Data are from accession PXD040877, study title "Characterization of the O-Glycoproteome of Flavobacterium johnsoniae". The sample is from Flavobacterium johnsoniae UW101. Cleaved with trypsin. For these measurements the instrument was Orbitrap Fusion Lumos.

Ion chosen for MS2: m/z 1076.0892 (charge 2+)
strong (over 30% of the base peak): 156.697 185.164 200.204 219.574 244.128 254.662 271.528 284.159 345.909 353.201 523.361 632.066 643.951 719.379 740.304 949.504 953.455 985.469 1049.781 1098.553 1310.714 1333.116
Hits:
1) LVDKGNTILVIEHNMDVIK | low
Marked peaks: 719.379: y6, 985.469: y8, 1098.553: y9, 1310.714: y11, 185.164: a2